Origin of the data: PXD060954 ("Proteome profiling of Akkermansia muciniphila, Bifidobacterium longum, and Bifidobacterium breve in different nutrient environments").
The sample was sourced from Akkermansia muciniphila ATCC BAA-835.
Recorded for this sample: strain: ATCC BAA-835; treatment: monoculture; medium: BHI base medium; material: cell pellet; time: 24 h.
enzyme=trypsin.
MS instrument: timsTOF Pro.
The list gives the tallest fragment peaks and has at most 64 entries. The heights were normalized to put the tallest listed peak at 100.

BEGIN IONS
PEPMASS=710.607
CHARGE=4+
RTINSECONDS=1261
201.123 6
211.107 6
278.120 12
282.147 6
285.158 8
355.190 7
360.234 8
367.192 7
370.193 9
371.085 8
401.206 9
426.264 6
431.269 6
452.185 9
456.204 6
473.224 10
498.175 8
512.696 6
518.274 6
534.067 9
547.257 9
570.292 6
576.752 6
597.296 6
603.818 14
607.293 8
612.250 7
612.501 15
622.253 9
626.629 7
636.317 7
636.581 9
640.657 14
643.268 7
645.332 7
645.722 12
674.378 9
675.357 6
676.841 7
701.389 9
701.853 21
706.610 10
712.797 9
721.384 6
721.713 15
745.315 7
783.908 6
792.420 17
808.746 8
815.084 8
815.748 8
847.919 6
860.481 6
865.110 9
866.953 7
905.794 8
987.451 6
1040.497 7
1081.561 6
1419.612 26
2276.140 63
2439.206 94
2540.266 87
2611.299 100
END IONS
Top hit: EVATYDLKPQMSAAEVADKFVDAVNK
ID confidence: good, 90%
Mods: none
Matched intensity: 48%
Cleavages seen: 8 of 25
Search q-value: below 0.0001
Protein's organism: Akkermansia muciniphila
Matched peaks: [(201.123, "a2"), (211.107, "b2-H2O"), (282.147, "b3-H2O"), (401.206, "b4"), (518.274, "y9 2+"), (640.657, "y18 3+"), (792.420, "y7"), (847.919, "y16 2+"), (2276.140, "y21"), (2439.206, "y22"), (2540.266, "y23"), (2611.299, "y24")]